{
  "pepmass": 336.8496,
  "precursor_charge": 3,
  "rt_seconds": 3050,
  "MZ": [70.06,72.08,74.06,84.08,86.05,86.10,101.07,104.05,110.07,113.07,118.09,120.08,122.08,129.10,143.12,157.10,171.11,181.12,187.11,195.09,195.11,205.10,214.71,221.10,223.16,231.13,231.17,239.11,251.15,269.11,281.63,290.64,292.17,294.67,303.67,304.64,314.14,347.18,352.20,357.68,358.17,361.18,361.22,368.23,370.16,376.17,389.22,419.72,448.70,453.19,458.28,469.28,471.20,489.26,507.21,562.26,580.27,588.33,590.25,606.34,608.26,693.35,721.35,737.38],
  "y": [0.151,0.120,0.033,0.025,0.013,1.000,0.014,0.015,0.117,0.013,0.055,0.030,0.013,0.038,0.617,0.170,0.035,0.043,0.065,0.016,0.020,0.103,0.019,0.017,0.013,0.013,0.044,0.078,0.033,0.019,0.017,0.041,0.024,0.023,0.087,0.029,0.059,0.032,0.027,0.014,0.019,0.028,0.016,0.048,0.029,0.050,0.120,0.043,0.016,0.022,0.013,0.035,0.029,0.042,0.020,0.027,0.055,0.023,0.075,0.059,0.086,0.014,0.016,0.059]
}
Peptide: GLTMHTHIV (confidence 0.99)
Molecular formula: C44H73N13O12S; Cleavages seen: 7 of 8; Protein match: Protein transport protein Sec31A (SEC31A, O94979); Organism: Homo sapiens; Neutral mass: 1007.527 Da; Stretches of unproven order: G1-L2
Peak labels: 86.10: imm. L/I, 143.12: a2, 72.08: imm. V, 110.07: imm. H, 303.67: y5++, 239.11: int HT, 606.34: y5, 737.38: y6, 118.09: y1, 376.17: int HTH, 368.23: y3, 231.17: y2, 419.72: y7++, 469.28: y4, 171.11: b2, 251.15: int HI, 74.06: imm. T, 471.20: int TMHT, 370.16: int TMH, 352.20: int THI, 294.67: y5-H2O++, 588.33: y5-H2O, 507.21: int MHTH, 269.11: int MH, 221.10: int HT-H2O, 104.05: imm. M, 223.16: int HI-CO

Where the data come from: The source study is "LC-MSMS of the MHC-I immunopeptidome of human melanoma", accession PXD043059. organism=Homo sapiens. Take into account that no protease digestion was applied to these peptides. Run on orbitrap.